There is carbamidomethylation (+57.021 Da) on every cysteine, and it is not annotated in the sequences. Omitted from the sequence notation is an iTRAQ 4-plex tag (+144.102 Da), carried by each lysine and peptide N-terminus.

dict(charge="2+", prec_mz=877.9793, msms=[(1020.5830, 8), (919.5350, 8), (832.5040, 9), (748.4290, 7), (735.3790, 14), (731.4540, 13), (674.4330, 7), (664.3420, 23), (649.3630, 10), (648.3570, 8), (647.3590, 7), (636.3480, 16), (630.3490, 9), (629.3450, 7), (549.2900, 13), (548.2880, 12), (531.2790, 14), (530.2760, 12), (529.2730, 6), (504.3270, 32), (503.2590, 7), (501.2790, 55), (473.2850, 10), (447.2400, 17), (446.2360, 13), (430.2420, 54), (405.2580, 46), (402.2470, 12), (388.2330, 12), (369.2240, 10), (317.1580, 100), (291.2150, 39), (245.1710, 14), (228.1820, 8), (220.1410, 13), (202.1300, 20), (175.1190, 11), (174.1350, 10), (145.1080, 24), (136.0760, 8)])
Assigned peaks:
  291.2150 y_1 +K
  405.2580 y_2 +N
  504.3270 y_3 +V
  674.4330 y_5 +GI
  731.4540 y_6 +G
  832.5040 y_7 +T
  919.5350 y_8 +S
  1020.5830 y_9 +T
  202.1300 b_1 +G
  317.1580 b_2 +N(deam)
  430.2420 b_3 +L
  501.2790 b_4 +A
  664.3420 b_5 +Y
  735.3790 b_6 +A
  388.2330 y_2-17
  174.1350 a_1
  402.2470 a_3
  473.2850 a_4
  636.3480 a_5
  136.0760 imm(Y)
  145.1080 whole tag
Putative peptide: GN(deam)LAYATSTGGIVNK
Estimated probability: 99%
PTMs: deamidation on N2
Elemental formula: C71[13C]6H127N19[15N]2O25
Calculated monoisotopic mass: 1753.9454 Da
Precursor error: -0.8 ppm
Share of listed intensity explained: 73%
Bonds covered: 13 of 14
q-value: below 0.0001
Species: Mus musculus
Measured neutral mass: 1753.944 Da
Residues the ladder does not order: G11-I12

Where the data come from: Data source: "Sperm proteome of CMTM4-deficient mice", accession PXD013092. The sample derives from Mus musculus. The sample: material: sperm; itraq mix: Cmtm4 knockout and wild type. Cleaved with trypsin. Which instrument? Q Exactive.